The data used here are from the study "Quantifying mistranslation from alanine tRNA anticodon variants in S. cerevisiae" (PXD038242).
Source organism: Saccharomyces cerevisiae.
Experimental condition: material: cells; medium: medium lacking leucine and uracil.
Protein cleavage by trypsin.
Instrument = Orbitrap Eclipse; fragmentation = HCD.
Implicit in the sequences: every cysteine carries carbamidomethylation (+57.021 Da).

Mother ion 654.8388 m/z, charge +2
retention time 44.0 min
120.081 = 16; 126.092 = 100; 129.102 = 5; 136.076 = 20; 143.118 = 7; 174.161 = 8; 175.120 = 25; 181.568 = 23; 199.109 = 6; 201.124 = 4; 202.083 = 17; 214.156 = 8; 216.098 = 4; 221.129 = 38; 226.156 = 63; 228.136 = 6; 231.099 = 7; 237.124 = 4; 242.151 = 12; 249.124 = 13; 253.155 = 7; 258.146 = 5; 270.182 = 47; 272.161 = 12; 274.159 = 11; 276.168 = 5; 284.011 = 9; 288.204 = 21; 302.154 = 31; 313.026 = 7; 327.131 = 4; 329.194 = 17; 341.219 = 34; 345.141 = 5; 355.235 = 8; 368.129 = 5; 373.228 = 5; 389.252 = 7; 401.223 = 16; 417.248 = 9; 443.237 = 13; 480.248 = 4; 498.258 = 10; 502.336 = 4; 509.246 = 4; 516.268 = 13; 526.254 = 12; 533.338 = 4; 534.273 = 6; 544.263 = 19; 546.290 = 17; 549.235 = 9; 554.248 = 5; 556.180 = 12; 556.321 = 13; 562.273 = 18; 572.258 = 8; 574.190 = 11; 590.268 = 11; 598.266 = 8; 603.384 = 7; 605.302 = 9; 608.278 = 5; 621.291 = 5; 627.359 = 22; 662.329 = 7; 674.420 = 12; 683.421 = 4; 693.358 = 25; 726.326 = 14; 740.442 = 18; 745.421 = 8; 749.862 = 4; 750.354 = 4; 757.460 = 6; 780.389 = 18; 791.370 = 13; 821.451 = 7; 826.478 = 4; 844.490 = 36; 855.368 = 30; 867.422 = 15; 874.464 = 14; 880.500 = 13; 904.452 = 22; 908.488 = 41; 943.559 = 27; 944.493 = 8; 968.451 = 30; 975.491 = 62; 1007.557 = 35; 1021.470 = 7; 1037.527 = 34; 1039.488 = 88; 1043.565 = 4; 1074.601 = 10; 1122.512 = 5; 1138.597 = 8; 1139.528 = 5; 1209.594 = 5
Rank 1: VK[Acetyl]ALEQFM[Oxidation]ER
Posterior probability: 99%
Competing matches: none
Mods: acetylation on K2 and oxidation on M8; Monoisotopic mass: 1307.6544 Da; Share of listed intensity explained: 35%; Bonds covered: 7 of 9; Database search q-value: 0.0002; From protein: Nucleoporin NUP84 (NUP84, P52891); Protein positions: 543-552; Species: Saccharomyces cerevisiae; Neutral mass: 1307.663 Da; Residues whose order the peaks leave open: F7-E9
Labelled peaks: 126.092 = imm. K(ac)-NH3, 1039.488 = y8, 975.491 = y8-CH4SO, 270.182 = b2, 341.219 = b3, 855.368 = y6, 968.451 = y7, 175.120 = y1, 904.452 = y7-CH4SO, 120.081 = imm. F, 726.326 = y5, 791.370 = y6-CH4SO, 605.302 = y9²⁺, 598.266 = y4, 355.235 = K[Acetyl]AL internal, 1021.470 = y8-H2O, 143.118 = imm. K(ac), 662.329 = y5-CH4SO, 253.155 = b2-NH3, 1209.594 = y9